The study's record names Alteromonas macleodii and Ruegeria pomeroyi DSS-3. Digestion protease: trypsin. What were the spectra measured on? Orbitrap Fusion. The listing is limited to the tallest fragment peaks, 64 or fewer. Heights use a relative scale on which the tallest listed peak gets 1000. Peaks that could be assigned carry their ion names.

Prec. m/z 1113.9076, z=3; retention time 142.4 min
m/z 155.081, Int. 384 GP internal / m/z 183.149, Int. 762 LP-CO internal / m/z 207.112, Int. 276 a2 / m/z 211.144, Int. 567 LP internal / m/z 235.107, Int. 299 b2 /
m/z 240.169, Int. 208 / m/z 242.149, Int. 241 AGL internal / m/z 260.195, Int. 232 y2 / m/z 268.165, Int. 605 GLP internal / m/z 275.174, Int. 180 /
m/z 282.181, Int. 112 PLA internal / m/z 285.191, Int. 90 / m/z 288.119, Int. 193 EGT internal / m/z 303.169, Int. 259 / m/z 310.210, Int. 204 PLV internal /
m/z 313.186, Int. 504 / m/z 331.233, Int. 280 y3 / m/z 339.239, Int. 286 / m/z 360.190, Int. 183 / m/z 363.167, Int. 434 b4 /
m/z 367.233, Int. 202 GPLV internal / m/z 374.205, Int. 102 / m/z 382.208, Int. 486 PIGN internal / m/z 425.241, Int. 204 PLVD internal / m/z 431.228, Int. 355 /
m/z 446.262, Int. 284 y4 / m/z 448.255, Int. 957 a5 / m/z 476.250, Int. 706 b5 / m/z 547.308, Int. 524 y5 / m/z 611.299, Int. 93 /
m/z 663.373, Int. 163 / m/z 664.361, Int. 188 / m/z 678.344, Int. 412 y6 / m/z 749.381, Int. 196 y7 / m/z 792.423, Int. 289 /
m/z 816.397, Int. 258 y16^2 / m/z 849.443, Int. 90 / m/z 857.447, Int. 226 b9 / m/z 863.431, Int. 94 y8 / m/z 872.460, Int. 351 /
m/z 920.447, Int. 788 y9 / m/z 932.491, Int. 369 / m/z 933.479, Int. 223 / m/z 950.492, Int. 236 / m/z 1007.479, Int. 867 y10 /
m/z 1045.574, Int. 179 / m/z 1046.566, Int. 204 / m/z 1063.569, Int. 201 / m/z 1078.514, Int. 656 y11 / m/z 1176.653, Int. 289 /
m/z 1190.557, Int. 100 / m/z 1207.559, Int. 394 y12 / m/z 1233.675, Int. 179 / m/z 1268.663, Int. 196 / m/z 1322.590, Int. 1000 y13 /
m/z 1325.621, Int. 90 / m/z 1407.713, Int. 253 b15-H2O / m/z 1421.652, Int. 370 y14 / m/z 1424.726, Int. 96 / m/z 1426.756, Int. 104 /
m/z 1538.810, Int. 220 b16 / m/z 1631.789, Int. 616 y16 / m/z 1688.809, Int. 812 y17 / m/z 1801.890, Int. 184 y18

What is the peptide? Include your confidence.
AYAGLPIGNPLAEGTLIGPLVDEASGNAMTDALK, 0.99